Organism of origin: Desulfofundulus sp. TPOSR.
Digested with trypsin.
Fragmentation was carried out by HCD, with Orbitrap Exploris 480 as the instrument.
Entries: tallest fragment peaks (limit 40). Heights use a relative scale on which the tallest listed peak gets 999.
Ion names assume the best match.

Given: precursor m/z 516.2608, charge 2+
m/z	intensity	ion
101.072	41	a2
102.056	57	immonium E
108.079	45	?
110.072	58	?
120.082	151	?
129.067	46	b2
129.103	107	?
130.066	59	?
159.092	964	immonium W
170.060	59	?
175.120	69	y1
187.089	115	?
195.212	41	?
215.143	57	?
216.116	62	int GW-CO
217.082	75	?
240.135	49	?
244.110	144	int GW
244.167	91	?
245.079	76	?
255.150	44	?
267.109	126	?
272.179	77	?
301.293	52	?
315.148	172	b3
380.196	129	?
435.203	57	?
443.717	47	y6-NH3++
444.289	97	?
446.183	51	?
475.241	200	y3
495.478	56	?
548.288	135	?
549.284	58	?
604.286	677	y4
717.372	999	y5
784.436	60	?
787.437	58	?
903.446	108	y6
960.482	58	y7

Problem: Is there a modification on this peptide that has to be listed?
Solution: None.

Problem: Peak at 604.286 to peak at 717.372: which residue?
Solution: Subtraction gives 113.086, which matches the residue mass of leucine or isoleucine (L/I) (113.084).

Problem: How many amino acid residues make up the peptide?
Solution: Number of residues: 8.

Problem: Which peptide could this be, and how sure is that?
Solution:
1) AGWLENWR (0.99)

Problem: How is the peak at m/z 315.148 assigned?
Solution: m/z 315.148 is due to b3, that is, the first 3 residues (AGW), charge 1+.